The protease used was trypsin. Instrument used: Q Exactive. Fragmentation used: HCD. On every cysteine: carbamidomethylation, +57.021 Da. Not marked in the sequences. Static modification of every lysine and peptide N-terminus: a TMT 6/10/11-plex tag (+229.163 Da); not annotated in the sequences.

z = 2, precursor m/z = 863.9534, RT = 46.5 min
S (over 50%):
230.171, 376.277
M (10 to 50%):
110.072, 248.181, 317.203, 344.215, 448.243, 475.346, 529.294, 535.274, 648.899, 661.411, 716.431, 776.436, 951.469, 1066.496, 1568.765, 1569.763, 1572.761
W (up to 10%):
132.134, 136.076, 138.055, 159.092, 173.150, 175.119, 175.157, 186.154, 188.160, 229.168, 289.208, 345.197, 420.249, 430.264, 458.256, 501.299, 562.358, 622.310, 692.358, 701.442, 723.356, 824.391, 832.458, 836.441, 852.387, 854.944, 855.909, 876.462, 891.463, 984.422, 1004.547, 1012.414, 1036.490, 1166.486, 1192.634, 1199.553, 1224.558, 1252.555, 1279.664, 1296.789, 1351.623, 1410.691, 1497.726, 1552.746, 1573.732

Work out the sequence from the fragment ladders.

The neutral mass is 1725.892 Da for the 2+ precursor at m/z 863.9534.

y series read C-terminus first; origin at water plus a proton (19.018):
y1 376.277: +357.259 = K(+229.16)
y2 475.346: +99.069 = V
y ion 661.411: +186.065 = possibly W, or A + D, or E + G (order not shown)
y ion 776.436: +115.025 = D
y ion 891.463: +115.027 = D
y ion 1004.547: +113.084 = L/I
y ion 1192.634: +188.087 = possibly S + T (order not shown)
y ion 1279.664: +87.030 = S
y ion 1410.691: +131.027 = M
Between the last y ion and the whole peptide (MH+): 316.21 = S with the terminal +229.16

b series, read from the N-terminus, starting from a proton (1.007):
b1 317.203: +316.196 = S with the terminal +229.16
b2 448.243: +131.040 = M
b3 535.274: +87.031 = S
b4 622.310: +87.036 = S
b5 723.356: +101.046 = T
b6 836.441: +113.085 = L/I
b7 951.469: +115.028 = D
b8 1066.496: +115.027 = D
b10 1252.555: +186.059 = possibly A + D, or E + G (order not shown)
b11 1351.623: +99.068 = V
The gap from the last b ion to the whole peptide (MH+, less water) is 357.27, which corresponds to K(+229.16)

What the steps support is SMSSTLDD(186.059 Da)VK; they leave the rest open. Read L as L or I.

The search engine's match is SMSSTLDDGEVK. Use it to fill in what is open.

Gap 186.059 -> GE (186.064)
The peptide's calculated mass is 1725.886 Da.

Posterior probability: 99%
Peak assignments: 230.171 (whole tag) | 376.277 (y1) | 661.411 (y4) | 1066.496 (b8) | 951.469 (b7) | 317.203 (b1) | 776.436 (y5) | 475.346 (y2) | 535.274 (b3) | 448.243 (b2) | 1252.555 (b10) | 854.944 (precursor-H2O(2+)) | 723.356 (b5) | 622.310 (b4) | 836.441 (b6) | 289.208 (a1) | 891.463 (y6) | 1192.634 (y9) | 1004.547 (y7) | 1351.623 (b11) | 1410.691 (y11) | 1279.664 (y10) | 1224.558 (a10) | 420.249 (a2)
Looks chimeric with: NNAYCCPGWK/2 at m/z 864.43, with 458.256 (b2) | 529.294 (b3) | 562.358 (y2) | 692.358 (b4) | 716.431 (y4) | 852.387 (b5) | 876.462 (y5) | 1012.414 (b6) | 1036.490 (y6) | 1199.553 (y7)